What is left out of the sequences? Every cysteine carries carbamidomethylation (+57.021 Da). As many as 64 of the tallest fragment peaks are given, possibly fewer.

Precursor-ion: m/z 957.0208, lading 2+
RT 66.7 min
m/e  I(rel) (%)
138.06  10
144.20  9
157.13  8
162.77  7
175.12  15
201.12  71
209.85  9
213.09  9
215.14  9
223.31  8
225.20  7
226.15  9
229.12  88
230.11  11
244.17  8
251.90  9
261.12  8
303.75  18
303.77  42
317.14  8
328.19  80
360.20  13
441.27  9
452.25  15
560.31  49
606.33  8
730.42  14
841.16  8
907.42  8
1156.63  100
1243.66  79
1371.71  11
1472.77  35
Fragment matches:
175.12: y1 +R
360.20: y3 +GQ
560.31: y5 +SL
730.42: y7 +AV
1156.63: y11
1243.66: y12 +S
1371.71: y13 +Q
1472.77: y14 +T
229.12: b2 +DI
328.19: b3 +V
441.27: b4 +L
201.12: a2
215.14: LT internal
230.11: TQ internal
317.14: TQS internal
First choice: DIVLTQSPESLAVSLGQR, almost certain
Formula: C82H141N23O29
Mass error: +0.3 ppm
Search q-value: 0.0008
Stretches of unproven order: D1-I2, P8-L11, A12-V13, S14-L15, G16-Q17

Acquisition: Derived from Equus caballus. Experimental condition: material: dental pulp of cheek tooth; extract: guanidine hydrochloride extract. Protein cleavage by trypsin. The mass spectrometer used for acquisition was Q Exactive HF.